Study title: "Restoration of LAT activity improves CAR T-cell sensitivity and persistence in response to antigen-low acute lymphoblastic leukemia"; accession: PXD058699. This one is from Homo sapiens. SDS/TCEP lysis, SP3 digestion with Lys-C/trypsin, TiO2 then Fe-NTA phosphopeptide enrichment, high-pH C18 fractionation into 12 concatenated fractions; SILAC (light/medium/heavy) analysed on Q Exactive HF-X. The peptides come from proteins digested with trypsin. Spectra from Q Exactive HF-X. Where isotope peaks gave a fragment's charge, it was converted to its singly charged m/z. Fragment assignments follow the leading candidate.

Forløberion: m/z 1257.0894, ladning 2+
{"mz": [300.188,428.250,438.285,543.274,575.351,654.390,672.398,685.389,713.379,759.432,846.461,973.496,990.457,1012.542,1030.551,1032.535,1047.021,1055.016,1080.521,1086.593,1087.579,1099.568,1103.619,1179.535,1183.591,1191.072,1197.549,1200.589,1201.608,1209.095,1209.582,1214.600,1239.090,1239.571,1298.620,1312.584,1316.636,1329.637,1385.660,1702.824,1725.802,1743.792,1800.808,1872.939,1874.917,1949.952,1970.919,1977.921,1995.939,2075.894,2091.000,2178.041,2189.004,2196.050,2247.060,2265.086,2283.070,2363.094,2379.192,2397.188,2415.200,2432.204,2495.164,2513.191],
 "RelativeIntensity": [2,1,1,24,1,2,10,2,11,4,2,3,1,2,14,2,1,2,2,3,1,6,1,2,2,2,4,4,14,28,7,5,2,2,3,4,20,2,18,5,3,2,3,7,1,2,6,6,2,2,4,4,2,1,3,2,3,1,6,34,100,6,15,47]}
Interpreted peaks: 438.29 y4, 575.35 y5 +H, 672.40 y6 +P, 759.43 y7 +S, 846.46 y8 +S, 1030.55 y10 +PS, 1197.55 y11 +S(ph), 1312.58 y12 +D, 1800.81 y16, 1970.92 y18 +GL, 300.19 b2 +R(+6)H, 428.25 b3 +Q, 543.27 b4 +D, 713.38 b6 +GL, 973.50 b8 +PY, 1086.59 b9 +I, 1201.61 b10 +D, 1316.64 b11 +D, 2075.89 b18, 2189.00 b19 +L, 654.39 y6-H2O, 1012.54 y10-H2O, 1099.57 y11-H3PO4, 1179.54 y11-H2O, 1214.60 y12-H3PO4, 1329.64 y13-H3PO4, 1702.82 y16-H3PO4, 1872.94 y18-H3PO4, 1183.59 b10-H2O, 1298.62 b11-H2O, 1385.66 b12-H3PO4, 1743.79 b16-H3PO4, 1977.92 b18-H3PO4, 2091.00 b19-H3PO4, 2178.04 b20-H3PO4, 2265.09 b21-H3PO4, 685.39 a6, 2513.19 prec
Peptide call: R(+6)HQDGLPYIDDS(ph)PSSSPHLSSK(+4), 98%
Chemical formula: C97[13C]6H156[2H]4N31O40P
Theoretical neutral mass: 2512.1629 Da
Error: +0.5 ppm
Intensity explained: 52%
Bonds covered: 15 of 21
Taxon: Homo sapiens
Residues whose order the peaks leave open: R1-H2, G5-L6, P7-Y8, P13-S14, S20-K22